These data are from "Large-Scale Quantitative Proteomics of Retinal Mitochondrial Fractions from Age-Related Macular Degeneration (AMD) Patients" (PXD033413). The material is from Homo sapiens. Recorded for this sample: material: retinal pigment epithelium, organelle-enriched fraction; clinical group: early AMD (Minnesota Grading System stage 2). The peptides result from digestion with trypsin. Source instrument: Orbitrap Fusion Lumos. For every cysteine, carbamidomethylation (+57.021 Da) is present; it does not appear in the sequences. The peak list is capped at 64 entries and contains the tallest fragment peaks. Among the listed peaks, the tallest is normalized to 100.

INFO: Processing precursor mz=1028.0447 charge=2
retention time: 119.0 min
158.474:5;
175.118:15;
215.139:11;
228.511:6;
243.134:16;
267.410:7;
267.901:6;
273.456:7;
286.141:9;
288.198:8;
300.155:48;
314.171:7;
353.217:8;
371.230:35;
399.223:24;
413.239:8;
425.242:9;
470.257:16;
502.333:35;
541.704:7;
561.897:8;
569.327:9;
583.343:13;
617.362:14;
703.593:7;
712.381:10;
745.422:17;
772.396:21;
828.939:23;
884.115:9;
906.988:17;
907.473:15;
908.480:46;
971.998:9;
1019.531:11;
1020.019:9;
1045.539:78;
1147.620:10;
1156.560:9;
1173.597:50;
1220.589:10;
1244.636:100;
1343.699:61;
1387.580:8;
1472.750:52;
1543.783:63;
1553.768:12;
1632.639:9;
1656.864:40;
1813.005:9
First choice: LEGVLAEVAQHYQDTLIR
How sure: 99%
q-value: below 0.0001
Protein match: Ras GTPase-activating-like protein IQGAP1 (IQGAP1, P46940)
Location: 568-585
Taxon: Homo sapiens
Observed mass: 2054.075 Da
Residues whose order the peaks leave open: L1-E2, T15-L16
Ions assigned: 175.118 y1, 215.139 a2, 243.134 b2, 286.141 internal-EGV, 288.198 y2, 300.155 b3, 314.171 internal-LAE, 371.230 a4, 399.223 b4, 413.239 internal-VLAE, 502.333 y4, 583.343 b6, 617.362 y5, 712.381 b7, 745.422 y6, 772.396 y13++, 828.939 y14++, 906.988 y16++, 908.480 y7, 1019.531 prec-NH3++, 1045.539 y8, 1147.620 b11, 1156.560 y9-NH3, 1173.597 y9, 1244.636 y10, 1343.699 y11, 1472.750 y12, 1543.783 y13, 1553.768 b14, 1656.864 y14